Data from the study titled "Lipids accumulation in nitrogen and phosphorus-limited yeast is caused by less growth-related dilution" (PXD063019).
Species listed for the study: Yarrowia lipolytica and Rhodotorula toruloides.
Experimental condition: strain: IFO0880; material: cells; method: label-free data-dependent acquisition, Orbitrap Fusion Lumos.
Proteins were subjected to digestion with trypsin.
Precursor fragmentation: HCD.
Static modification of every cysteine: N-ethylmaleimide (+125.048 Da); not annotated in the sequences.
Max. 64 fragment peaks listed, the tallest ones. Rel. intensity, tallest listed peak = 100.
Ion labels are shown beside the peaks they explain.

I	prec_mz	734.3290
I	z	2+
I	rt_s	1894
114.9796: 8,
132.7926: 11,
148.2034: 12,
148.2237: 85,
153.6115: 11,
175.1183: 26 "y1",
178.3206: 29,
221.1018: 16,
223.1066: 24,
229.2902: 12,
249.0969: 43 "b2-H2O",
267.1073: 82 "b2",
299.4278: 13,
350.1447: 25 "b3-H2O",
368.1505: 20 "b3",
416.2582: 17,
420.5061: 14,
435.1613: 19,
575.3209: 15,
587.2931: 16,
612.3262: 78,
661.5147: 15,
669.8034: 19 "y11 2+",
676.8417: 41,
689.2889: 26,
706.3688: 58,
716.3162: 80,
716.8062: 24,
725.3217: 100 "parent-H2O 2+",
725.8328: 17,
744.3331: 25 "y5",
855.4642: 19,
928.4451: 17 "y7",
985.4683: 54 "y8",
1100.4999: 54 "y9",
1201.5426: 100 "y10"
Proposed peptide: EHTN(deam)GALYENYR
Assignment confidence: 99%
Modifications: deamidation on N4
Molecular formula: C63H90N18O23
Theoretical neutral mass: 1466.6426 Da
Precursor mass error: +0.6 ppm
Backbone bonds with an ion: 7 of 11
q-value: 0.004
Measured neutral mass: 1466.643 Da